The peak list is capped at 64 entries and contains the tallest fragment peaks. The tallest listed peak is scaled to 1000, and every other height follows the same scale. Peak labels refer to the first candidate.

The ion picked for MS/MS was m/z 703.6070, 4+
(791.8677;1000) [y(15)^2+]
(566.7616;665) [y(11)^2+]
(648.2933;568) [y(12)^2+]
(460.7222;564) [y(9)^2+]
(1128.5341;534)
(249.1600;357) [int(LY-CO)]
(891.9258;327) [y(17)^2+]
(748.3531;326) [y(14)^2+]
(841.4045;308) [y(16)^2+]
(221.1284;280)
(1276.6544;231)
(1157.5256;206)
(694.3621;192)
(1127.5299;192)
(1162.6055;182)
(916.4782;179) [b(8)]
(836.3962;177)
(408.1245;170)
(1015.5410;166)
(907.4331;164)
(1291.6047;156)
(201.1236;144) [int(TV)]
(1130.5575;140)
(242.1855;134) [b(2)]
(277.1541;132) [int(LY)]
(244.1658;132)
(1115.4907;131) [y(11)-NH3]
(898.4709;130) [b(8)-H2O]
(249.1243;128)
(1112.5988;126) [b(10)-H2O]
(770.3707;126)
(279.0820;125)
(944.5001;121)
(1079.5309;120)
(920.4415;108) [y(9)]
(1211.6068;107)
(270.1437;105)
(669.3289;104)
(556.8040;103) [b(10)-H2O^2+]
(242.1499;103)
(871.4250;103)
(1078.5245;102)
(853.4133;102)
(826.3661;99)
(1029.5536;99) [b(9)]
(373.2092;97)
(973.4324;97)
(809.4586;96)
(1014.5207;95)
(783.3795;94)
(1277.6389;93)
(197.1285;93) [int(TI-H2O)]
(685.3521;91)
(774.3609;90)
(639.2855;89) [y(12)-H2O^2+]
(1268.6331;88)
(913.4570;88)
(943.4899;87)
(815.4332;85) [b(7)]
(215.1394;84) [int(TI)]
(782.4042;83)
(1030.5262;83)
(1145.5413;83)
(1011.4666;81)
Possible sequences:
  LKPDTPYTITVSSLYPDGEGGRMTGR (90%)
Mods: none
Formula: C122H195N33O41S
Monoisotopic mass: 2810.3909 Da
Intensity explained: 50%
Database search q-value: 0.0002
Source protein: Collagen alpha-1(XII) chain (COL12A1, Q99715)
Order not fixed by the main ion series: L1-K2, P3-Y7, S13-L14, P16-D17, G18-R26

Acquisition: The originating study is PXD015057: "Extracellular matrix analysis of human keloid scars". Sample origin: Homo sapiens. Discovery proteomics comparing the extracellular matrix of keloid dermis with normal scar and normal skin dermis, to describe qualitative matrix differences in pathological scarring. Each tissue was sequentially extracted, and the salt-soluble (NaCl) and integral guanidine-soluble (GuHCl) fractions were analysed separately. Proteins were proteolysed with trypsin. Mass spectrometer used: Q Exactive.